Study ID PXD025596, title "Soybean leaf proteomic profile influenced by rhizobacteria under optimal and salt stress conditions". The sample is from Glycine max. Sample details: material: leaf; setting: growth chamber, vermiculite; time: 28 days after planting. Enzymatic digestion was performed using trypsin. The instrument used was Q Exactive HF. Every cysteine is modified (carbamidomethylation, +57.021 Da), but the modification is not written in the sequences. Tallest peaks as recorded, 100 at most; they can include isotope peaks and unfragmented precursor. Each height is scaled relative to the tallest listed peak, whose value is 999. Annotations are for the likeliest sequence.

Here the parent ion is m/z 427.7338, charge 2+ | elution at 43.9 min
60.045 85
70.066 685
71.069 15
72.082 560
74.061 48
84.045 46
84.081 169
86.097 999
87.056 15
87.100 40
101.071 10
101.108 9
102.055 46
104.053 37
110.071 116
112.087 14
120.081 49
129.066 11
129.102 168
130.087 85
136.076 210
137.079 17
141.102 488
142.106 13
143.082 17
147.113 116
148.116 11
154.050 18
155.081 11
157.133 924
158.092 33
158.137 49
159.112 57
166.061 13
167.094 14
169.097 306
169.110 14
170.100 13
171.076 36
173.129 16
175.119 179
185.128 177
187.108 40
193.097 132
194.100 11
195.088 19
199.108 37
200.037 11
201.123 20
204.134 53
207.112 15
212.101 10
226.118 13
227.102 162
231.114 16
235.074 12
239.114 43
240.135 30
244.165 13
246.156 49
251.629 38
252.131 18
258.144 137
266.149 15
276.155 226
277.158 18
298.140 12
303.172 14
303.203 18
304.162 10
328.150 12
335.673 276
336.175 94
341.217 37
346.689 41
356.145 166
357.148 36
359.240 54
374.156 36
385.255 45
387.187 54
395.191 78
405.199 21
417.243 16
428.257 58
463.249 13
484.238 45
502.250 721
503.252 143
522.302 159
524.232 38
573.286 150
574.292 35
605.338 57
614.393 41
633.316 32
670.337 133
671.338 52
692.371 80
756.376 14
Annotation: 70.066 = Imm-P, 71.069 = Imm-P+i, 84.045 = Imm-E-H2O, 84.081 = Imm-K-NH3, 86.097 = Imm-L/I, 87.100 = Imm-L/I+i, 101.108 = Imm-K, 102.055 = Imm-E, 129.102 = y1-H2O, 130.087 = y1-NH3, 141.102 = int. PA-CO, 142.106 = int. PA-CO+i, 147.113 = y1, 148.116 = y1+i, 157.133 = a2, 158.137 = a2+i, 169.097 = int. PA, 170.100 = int. PA+i, 185.128 = b2, 199.108 = int. PE-CO, 227.102 = int. PE, 251.629 = y4^2, 252.131 = y4^2+i, 258.144 = y2-H2O, 266.149 = int. PAP, 276.155 = y2, 277.158 = y2+i, 298.140 = int. APE, 335.673 = y6^2, 336.175 = y6^2+i, 356.145 = int. PEE, 357.148 = int. PEE+i, 387.187 = y3-H2O, 395.191 = int. PAPE, 405.199 = y3, 484.238 = y4-H2O, 502.250 = y4, 503.252 = y4+i, 524.232 = int. PAPEE, 573.286 = y5, 574.292 = y5+i, 670.337 = y6, 671.338 = y6+i
Interpretation: ALPAPEEK
Estimated probability: 0.99
Theoretical neutral mass: 853.4545 Da
Precursor mass error: -1.7 ppm
Explained intensity: 72%
Bonds covered: 6 of 7
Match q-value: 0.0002
Precursor neutral mass: 853.453 Da
Order not fixed by the main ion series: A1-L2